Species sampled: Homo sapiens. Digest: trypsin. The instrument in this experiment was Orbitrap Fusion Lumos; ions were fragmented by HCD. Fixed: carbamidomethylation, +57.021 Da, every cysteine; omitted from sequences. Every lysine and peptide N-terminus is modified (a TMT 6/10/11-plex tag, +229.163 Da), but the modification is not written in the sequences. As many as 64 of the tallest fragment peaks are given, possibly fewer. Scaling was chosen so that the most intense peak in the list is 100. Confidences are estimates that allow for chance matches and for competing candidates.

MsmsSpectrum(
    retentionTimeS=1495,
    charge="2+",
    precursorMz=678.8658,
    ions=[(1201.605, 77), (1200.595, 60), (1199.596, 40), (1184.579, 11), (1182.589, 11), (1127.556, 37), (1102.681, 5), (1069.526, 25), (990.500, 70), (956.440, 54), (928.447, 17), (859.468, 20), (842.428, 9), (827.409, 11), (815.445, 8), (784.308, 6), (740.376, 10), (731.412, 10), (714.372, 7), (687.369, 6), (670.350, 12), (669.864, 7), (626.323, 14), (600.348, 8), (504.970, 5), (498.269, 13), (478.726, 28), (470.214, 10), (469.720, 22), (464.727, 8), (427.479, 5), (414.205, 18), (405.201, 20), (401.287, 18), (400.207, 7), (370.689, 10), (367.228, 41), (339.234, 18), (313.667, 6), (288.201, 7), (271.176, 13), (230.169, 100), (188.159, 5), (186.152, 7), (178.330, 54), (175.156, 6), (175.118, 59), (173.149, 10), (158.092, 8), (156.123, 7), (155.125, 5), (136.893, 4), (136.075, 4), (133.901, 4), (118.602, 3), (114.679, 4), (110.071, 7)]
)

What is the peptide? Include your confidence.
HMQNSEIIR [secure, 99%]

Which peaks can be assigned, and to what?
{"110.071": "H immonium", "158.092": "y1-NH3", "175.118": "y1", "230.169": "cleaved tag", "271.176": "y2-NH3", "288.201": "y2", "339.234": "a1", "367.228": "b1", "370.689": "b4 2+", "401.287": "y3", "405.201": "b5-H2O 2+", "414.205": "b5 2+", "469.720": "b6-H2O 2+", "470.214": "b6-NH3 2+", "478.726": "b6 2+", "498.269": "b2", "626.323": "b3", "669.864": "p-H2O 2+", "670.350": "p-NH3 2+", "714.372": "y6-NH3", "731.412": "y6", "740.376": "b4", "827.409": "b5", "842.428": "y7-NH3", "859.468": "y7", "928.447": "a6", "956.440": "b6", "990.500": "y8", "1069.526": "b7"}

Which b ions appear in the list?
b1, b2, b3, b4, b5, b6 and b7.

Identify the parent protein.
Cohesin subunit SA-2 (STAG2, Q8N3U4), residues 138 to 146.

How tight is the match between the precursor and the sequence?
-0.9 ppm, based on a calculated m/z of 678.8664.

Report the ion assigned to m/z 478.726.
m/z 478.726 corresponds to b6 2+, i.e. the first 6 residues (HMQNSE), charge 2+.